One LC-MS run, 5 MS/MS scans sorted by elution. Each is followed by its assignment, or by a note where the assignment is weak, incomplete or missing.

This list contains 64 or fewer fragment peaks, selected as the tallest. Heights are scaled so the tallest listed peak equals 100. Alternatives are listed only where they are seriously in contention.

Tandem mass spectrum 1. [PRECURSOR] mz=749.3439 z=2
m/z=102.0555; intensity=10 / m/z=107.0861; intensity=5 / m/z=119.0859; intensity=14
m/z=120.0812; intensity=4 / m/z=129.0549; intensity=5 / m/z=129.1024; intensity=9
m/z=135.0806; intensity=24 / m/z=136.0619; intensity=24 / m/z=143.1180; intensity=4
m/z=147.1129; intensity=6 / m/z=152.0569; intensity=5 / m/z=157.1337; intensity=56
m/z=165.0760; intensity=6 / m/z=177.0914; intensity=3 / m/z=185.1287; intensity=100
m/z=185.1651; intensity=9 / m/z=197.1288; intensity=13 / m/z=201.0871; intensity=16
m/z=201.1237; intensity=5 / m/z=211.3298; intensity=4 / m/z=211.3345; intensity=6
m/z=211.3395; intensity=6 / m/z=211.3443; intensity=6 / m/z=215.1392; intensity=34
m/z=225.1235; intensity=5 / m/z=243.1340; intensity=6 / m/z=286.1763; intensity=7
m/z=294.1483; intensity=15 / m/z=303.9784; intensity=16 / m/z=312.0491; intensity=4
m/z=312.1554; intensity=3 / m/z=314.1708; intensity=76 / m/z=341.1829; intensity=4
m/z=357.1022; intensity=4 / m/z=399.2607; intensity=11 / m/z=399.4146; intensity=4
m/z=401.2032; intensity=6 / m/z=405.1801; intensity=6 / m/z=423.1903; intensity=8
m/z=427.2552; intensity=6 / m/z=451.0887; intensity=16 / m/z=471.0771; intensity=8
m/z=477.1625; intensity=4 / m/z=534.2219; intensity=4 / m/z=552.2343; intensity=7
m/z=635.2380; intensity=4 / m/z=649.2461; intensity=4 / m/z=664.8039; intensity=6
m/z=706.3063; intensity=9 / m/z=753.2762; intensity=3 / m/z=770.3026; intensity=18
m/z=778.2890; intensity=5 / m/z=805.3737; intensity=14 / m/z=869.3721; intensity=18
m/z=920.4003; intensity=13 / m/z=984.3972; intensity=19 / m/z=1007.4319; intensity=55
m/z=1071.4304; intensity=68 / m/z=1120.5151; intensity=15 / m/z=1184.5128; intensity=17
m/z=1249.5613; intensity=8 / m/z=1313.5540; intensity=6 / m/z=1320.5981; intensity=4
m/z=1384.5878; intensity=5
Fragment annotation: y_1 +K (147.11); y_2 +M[+15.9949] (294.15); y_3 +E (423.19); y_4 +E (552.23); y_5 +W[+31.9898] (770.30); y_6 +V (869.37); y_7 +D (984.40); y_8 +S (1071.43); y_9 +I (1184.51); y_10 +E (1313.55); y_11 +A (1384.59); b_2 +LA (185.13); b_3 +E (314.17); b_4 +I (427.26); y_1-H2O (129.10); y_3-H2O (405.18); y_4-H2O (534.22); y_5-CH4SO (706.31); y_5-NH3 (753.28); y_6-CH4SO (805.37); y_7-CH4SO (920.40); y_8-CH4SO (1007.43); y_9-CH4SO (1120.52); y_10-CH4SO (1249.56); y_11-CH4SO (1320.60); a_2 (157.13); a_3 (286.18); a_4 (399.26); internal AE (201.09); internal IS (201.12); internal EI-CO (215.14); internal EI-H2O (225.12); internal EI (243.13); internal AEIS (401.20); internal W[+31.9898]EE (477.16); imm. E (102.06)
Proposed peptide: LAEISDVW[+31.9898]EEM[+15.9949]K (fairly confident, 90%)
Share of listed intensity explained: 76%
Backbone bonds with an ion: 11 of 11

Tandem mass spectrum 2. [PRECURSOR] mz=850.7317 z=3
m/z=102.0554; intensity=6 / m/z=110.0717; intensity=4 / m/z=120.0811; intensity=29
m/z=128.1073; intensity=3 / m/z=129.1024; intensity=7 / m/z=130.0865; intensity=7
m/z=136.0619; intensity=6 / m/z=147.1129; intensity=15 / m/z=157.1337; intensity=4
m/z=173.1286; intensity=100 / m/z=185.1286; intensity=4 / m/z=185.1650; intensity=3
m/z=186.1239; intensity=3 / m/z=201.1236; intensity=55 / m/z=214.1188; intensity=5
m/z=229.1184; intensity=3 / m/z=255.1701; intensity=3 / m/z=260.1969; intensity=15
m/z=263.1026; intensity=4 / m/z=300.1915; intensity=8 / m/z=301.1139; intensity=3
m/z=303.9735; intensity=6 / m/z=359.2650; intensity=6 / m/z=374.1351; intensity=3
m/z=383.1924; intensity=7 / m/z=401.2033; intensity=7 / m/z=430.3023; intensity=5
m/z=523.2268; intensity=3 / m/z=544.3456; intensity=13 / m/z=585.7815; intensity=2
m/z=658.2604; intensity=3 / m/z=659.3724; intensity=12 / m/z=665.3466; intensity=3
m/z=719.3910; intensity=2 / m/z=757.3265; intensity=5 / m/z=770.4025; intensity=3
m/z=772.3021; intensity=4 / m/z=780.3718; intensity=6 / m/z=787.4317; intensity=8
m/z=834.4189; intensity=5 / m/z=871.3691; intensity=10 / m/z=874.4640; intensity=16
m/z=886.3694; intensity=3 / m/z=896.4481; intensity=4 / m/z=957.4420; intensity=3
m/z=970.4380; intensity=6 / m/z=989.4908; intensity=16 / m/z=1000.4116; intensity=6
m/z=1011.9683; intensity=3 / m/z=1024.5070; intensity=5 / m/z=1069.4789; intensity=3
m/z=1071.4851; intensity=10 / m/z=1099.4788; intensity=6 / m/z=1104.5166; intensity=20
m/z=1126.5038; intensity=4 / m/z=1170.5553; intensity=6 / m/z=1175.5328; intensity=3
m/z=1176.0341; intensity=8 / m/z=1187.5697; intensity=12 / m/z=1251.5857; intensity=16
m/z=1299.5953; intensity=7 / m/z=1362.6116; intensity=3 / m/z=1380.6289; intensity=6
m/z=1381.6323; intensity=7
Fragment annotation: y_1 +K (147.11); y_2 +L (260.20); y_3 +V (359.27); y_4 +A (430.30); y_5 +N (544.35); y_6 +D (659.37); y_7 +Q (787.43); y_8 +S (874.46); y_9 +D (989.49); y_10 +D (1104.52); y_11 +F (1251.59); y_12 +E (1380.63); y_21++ (1175.53); b_2 +SI (201.12); b_3 +V (300.19); b_9 (957.44); b_10 +N (1071.49); b_11 +V (1170.56); b_11++ (585.78); b_12 +E (1299.60); y_1-H2O (129.10); y_1-NH3 (130.09); y_7-NH3 (770.40); y_12-H2O (1362.61); a_2 (173.13); internal VN-CO (186.12); internal VN (214.12); internal VE (229.12); internal FD (263.10); internal DNA (301.11); imm. E (102.06); imm. H (110.07); imm. F (120.08); y_21++ isotope (1176.03); y_12 isotope (1381.63)
Proposed peptide: SIVNN[+0.9840]GHSFNVEFDDSQDNAVLK (leaning, 70%); alternatively SIVN[+0.9840]NGHSFNVEFDDSQDNAVLK (doubtful, 15%)
The doubt is over which residue is modified.

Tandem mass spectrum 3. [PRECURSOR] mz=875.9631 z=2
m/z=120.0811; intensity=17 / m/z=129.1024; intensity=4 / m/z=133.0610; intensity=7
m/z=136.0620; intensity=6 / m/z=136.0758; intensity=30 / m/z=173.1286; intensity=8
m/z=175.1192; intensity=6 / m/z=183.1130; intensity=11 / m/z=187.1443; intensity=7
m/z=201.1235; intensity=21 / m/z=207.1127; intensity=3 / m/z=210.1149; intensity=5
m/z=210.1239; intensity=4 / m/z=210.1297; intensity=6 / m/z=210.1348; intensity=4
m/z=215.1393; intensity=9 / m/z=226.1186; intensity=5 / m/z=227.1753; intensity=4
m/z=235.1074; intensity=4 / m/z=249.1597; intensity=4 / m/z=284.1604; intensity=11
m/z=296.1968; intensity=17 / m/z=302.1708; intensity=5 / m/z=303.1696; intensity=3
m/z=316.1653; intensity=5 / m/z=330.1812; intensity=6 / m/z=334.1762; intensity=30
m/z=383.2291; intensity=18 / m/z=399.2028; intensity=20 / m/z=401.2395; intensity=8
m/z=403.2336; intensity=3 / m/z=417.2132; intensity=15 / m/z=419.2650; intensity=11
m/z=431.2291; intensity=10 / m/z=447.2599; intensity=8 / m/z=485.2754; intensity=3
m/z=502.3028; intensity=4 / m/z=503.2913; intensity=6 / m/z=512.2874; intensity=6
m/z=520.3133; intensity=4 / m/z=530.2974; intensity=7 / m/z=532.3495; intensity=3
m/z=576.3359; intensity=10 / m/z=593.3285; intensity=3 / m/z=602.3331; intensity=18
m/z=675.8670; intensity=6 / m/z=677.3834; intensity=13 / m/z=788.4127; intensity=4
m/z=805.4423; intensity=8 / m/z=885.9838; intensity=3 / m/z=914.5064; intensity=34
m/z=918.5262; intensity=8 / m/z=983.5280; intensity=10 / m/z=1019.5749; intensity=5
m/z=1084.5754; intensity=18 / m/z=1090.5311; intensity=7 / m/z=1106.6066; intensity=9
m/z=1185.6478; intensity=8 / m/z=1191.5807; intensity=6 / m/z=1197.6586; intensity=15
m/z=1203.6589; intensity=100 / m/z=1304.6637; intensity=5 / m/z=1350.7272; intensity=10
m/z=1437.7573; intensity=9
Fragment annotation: y_1 +R (175.12); y_5 (503.29); y_10 (1090.53); y_11 +T (1191.58); y_12 +L (1304.66); b_3 +LGY (334.18); b_4 +I (447.26); b_3-H2O (316.17); a_4 (419.27); imm. Y (136.08)
Proposed peptide: LGYILTC[+57.0215]P[+15.9949]SNLGTGLR (doubtful, 25%)

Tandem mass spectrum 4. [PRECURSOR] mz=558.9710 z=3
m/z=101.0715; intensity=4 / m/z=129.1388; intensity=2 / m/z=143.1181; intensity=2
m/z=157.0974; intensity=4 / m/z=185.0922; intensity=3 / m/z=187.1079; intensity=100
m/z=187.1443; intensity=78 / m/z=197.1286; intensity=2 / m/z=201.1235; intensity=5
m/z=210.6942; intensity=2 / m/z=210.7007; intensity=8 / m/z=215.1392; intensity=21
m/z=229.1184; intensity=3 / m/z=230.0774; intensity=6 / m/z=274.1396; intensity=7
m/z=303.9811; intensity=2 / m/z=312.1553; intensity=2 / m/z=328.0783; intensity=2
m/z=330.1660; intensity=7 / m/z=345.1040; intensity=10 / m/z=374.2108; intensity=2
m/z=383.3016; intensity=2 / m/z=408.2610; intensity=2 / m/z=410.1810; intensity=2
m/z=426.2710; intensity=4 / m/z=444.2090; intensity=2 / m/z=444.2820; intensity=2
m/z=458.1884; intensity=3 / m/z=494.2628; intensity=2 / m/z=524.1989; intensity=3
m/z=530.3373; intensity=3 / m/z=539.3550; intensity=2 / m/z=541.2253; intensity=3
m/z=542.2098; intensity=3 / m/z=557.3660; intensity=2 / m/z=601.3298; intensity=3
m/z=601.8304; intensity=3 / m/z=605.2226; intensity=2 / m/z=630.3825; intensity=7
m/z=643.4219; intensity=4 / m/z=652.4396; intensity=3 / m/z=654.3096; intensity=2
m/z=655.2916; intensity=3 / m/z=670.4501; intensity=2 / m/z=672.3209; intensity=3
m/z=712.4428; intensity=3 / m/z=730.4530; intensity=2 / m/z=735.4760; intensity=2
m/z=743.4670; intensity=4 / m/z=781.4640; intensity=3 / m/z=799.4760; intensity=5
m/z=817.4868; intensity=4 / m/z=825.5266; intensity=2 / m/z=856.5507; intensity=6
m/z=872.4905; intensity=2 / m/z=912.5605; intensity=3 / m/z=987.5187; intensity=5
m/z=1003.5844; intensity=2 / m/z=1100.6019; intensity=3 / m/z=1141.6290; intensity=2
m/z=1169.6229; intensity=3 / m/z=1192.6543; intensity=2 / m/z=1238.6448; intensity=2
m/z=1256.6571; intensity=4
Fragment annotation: y_6 (630.38); y_7 +I (743.47); y_8 +L (856.55); y_9 +M[+15.9949] (1003.58); b_2 +TL (215.14); b_3 +D (330.17); b_4 +N (444.21); b_6 +DI (672.32); b_2-H2O (197.13); b_3-H2O (312.16); b_5-H2O (541.23); b_5-NH3 (542.21); b_6-H2O (654.31); b_6-NH3 (655.29); a_2 (187.14); internal DND (345.10); internal IM[+15.9949]L (374.21); internal LDND (458.19)
Proposed peptide: TLDNDIM[+15.9949]LIKLSSPV (confident, 99%)
Share of listed intensity explained: 41%
Backbone bonds with an ion: 7 of 14

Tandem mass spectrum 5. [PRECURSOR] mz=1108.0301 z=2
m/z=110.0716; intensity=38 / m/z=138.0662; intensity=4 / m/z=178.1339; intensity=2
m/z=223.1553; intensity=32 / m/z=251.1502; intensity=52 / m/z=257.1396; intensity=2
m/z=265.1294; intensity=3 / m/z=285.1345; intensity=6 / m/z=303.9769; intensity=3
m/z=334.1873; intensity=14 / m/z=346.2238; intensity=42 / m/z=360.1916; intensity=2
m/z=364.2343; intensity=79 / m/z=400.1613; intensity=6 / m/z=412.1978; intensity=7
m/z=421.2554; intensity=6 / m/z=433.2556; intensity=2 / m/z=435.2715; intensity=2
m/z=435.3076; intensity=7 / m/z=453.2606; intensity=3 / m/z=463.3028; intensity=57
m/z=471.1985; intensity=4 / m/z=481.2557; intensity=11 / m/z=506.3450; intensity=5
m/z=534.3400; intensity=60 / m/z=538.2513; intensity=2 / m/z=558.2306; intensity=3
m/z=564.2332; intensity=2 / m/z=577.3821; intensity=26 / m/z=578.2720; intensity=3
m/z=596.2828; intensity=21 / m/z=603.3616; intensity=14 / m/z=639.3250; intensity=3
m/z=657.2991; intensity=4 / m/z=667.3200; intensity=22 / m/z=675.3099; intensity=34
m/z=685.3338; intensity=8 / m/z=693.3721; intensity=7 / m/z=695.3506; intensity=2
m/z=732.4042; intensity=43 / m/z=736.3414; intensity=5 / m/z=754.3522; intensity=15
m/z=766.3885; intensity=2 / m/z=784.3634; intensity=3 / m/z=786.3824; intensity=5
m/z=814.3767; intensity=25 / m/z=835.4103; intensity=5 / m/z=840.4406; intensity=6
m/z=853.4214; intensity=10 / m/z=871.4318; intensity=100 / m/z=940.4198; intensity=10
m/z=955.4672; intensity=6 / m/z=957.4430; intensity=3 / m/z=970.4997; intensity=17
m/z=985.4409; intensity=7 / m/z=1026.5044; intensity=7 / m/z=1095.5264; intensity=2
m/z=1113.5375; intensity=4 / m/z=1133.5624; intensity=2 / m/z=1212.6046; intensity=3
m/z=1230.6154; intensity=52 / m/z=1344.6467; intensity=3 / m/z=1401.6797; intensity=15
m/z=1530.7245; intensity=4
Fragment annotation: y_5 (538.25); y_6 +H (675.31); y_8 +PV (871.43); y_9 +V (970.50); y_10 +Y (1133.56); y_11 +P (1230.62); y_13 +GN (1401.68); y_14 +E (1530.72); b_2 +HI (251.15); b_3 +I (364.23); b_4 +V (463.30); b_5 +A (534.34); b_6 +C[+47.9847] (685.33); b_7 +E (814.38); b_9 +GN (985.44); y_6-H2O (657.30); y_8-H2O (853.42); y_11-H2O (1212.60); b_3-H2O (346.22); b_6-H2O (667.32); a_2 (223.16); a_4 (435.31); a_5 (506.35); a_7 (786.38); a_9 (957.44); internal HF-CO (257.14); internal HF (285.13); internal PVH (334.19); internal PYV (360.19); internal HFD (400.16); internal VPVH (433.26); internal HFDA (471.20); internal PVHF (481.26); internal PVHFD (596.28); internal PYVPVH (693.37); imm. H (110.07)
Proposed peptide: HIIVAC[+47.9847]EGNPYVPVHFDASV (fairly confident, 90%)
Share of listed intensity explained: 80%
Backbone bonds with an ion: 12 of 19

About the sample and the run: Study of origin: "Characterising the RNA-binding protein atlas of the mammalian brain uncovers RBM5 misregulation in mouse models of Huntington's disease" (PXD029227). Organism: Mus musculus. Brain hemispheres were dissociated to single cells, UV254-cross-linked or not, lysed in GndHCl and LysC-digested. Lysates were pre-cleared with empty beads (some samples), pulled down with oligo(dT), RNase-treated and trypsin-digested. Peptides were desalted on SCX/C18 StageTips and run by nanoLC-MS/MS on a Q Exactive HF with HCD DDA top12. Experimental condition: material: brain hemisphere dissociated cells; genotype: wild type (R6/2 littermate); treatment: not cross-linked; extract: oligo(dT) pull-down of RNA-bound peptides; method: Q Exactive HF, C18 nanoLC, DDA. The proteins had been digested by trypsin. Tandem mass spectra were obtained by HCD.